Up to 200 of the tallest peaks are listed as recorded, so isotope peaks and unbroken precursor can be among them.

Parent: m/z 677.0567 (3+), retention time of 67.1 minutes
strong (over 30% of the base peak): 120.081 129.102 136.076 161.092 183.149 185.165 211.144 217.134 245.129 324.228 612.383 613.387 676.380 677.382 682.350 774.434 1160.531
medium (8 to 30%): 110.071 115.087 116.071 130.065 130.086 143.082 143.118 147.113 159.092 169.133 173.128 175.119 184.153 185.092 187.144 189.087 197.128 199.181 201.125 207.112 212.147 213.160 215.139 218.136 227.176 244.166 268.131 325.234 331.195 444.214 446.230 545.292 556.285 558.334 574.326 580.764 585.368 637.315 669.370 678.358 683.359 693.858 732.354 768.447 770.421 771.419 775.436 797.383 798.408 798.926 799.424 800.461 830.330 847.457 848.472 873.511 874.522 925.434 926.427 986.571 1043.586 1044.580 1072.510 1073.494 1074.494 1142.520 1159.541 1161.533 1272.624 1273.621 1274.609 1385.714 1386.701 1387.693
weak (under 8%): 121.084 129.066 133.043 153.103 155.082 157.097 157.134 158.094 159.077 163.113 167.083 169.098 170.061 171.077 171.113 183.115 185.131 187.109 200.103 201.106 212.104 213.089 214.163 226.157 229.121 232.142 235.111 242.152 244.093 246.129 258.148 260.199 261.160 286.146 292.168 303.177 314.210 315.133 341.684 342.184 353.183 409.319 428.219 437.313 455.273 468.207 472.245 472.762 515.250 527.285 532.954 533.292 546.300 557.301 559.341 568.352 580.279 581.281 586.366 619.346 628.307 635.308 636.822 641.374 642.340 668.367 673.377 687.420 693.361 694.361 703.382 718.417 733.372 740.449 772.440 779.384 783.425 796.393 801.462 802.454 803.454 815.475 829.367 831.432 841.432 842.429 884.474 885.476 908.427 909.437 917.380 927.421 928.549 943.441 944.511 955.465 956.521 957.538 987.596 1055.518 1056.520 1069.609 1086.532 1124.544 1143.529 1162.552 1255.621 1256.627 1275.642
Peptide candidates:
1. IVYKDVEPVIVSIQDAIK [90%]
Modifications: none; Elemental formula: C94H157N21O28; Calculated monoisotopic mass: 2028.1507 Da; Error: -1.2 ppm; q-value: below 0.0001; Residues the ladder does not order: I1-V2, Y3-D5, S12-I13, Q14-A16
Matched peaks:
129.102: y1-H2O+
130.086: y1-NH3+
136.076: immonium Y
147.113: y1+
185.165: a2+
213.160: b2+
214.163: b2+ isotope
260.199: y2+
314.210: y3-NH3+
472.762: b8++
557.301: y5-NH3+
574.326: y5+
619.346: b5+
718.417: b6+
774.434: y7+
775.436: y7+ isotope
847.457: b7+
873.511: y8+
874.522: y8+ isotope
885.476: b16++
944.511: b8+
986.571: y9+
1043.586: b9+
1044.580: b9+ isotope
Probably mixed in: TSPFPILLSFENHVDSPK [z=3] - b2+ 189.087, y2+ 244.166, y5+ 545.292, y6+ 682.350, y7+ 796.393, y8+ 925.434, y9+ 1072.510, y10+ 1159.541, y11+ 1272.624, y12+ 1385.714

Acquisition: The sample material stems from Oryctolagus cuniculus. Recorded for this sample: material: brain-derived extracellular vesicles. Cleavage enzyme: trypsin. MS used: Orbitrap Exploris 240.